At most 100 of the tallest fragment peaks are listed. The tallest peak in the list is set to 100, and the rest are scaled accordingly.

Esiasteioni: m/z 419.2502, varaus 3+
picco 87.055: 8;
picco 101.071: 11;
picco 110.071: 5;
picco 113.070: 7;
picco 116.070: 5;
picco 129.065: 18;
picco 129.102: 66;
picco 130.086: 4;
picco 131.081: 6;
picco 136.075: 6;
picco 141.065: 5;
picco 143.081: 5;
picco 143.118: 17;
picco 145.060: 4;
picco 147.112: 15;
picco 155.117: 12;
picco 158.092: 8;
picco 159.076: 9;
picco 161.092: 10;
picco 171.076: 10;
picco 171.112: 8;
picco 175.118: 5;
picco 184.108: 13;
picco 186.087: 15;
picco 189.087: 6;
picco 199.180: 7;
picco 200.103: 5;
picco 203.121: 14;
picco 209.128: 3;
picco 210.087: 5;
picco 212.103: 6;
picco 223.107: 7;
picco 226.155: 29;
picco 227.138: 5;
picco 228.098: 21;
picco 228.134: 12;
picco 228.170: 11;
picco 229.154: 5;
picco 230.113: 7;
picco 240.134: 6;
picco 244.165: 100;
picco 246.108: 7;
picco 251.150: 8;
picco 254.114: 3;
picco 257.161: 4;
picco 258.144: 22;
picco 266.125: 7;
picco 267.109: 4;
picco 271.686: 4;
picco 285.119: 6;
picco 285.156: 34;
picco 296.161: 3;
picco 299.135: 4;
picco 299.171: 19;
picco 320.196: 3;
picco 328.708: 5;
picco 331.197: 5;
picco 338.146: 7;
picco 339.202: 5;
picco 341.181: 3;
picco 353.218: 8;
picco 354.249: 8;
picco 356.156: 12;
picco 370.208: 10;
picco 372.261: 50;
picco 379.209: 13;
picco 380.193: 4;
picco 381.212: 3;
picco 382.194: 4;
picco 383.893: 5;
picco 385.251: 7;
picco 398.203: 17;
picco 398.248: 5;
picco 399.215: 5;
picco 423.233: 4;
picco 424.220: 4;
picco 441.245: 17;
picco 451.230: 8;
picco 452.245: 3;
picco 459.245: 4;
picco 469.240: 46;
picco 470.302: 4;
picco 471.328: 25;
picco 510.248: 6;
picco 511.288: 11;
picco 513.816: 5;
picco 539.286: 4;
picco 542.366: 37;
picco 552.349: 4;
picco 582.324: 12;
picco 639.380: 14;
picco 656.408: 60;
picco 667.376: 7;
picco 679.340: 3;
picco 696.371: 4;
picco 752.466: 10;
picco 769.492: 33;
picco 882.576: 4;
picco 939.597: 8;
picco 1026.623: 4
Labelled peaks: 147.112 y1; 244.165 y2; 372.261 y3; 471.328 y4; 542.366 y5; 271.686 y5^2; 656.408 y6; 328.708 y6^2; 769.492 y7; 385.251 y7^2; 882.576 y8; 939.597 y9; 470.302 y9^2; 1026.623 y10; 513.816 y10^2; 129.065 b2; 230.113 b3; 129.102 y1-H2O; 130.086 y1-NH3; 226.155 y2-H2O; 227.138 y2-NH3; 354.249 y3-H2O; 639.380 y6-NH3; 320.196 y6-NH3^2; 752.466 y7-NH3; 212.103 b3-H2O; 299.135 b4-H2O; 356.156 b5-H2O; 469.240 b6-H2O; 582.324 b7-H2O; 696.371 b8-H2O; 101.071 a2; 131.081 int(GT-CO); 141.065 int(GT-H2O); 143.118 int(GL-CO); 145.060 int(SG); 158.092 int(NA-CO); 159.076 int(GT); 161.092 int(TS-CO); 171.076 int(TS-H2O); 171.112 int(GL); 186.087 int(NA); 189.087 int(TS); 228.098 int(GTS-H2O); 228.134 int(LN); 228.170 int(VK); 240.134 int(SGL-H2O); 246.108 int(GTS); 258.144 int(SGL); 285.156 int(NAV); 299.171 int(LNA); 87.055 immonium N
Top hit: AGTSGLLNAVKPK
Estimated confidence: near certain
Mods: none
Calculated monoisotopic mass: 1254.7296 Da
Precursor error: -0.6 ppm
Matched intensity: 73%
Bond coverage: 11 of 12
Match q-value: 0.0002
Observed mass: 1254.729 Da

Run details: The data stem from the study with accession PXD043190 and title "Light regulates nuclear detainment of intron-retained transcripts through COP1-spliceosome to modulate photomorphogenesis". The sample was prepared from Arabidopsis thaliana. The sample: genotype: DCS3 overexpression (HA tag); treatment: immunoprecipitation bait DCS3 (HA tag). Peptides were generated by digestion with trypsin. Instrument = Orbitrap Fusion; fragmentation = HCD.